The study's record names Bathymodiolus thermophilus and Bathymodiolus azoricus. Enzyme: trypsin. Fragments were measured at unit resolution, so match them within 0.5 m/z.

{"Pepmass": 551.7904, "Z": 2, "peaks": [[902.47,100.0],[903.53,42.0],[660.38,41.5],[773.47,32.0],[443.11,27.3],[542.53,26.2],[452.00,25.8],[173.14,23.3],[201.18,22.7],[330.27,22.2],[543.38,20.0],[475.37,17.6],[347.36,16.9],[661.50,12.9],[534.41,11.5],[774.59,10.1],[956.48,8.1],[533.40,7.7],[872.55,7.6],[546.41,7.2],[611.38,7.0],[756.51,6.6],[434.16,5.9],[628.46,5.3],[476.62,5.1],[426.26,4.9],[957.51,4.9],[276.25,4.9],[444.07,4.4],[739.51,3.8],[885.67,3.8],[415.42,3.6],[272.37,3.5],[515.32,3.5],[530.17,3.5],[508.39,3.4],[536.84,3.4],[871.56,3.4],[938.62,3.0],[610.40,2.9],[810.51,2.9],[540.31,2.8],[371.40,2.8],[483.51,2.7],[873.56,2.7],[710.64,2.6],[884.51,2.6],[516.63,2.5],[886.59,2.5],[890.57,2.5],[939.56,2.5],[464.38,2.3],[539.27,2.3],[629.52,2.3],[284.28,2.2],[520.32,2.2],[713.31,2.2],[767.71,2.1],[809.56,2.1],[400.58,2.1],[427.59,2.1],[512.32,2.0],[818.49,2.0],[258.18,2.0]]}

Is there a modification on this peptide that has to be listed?
No reportable modification.

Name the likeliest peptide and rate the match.
SIELNAQAEK
Confidence: near certain, 99%

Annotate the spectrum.
902.47  y8
903.53  y8 isotope
660.38  y6
773.47  y7
452.00  y8(2+)
173.14  a2
201.18  b2
330.27  b3
475.37  y4
347.36  y3
661.50  y6 isotope
774.59  y7 isotope
956.48  b9
546.41  y5
611.38  b6-17
628.46  b6
957.51  b9 isotope
276.25  y2
739.51  b7-17
415.42  a4
508.39  y9(2+)
938.62  b9-18
610.40  b6-18
810.51  b8-17
540.31  b5-17
884.51  y8-18
539.27  b5-18
629.52  b6 isotope
809.56  b8-18
258.18  y2-18

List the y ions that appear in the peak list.
y2, y3, y4, y5, y6, y7, y8 and y9.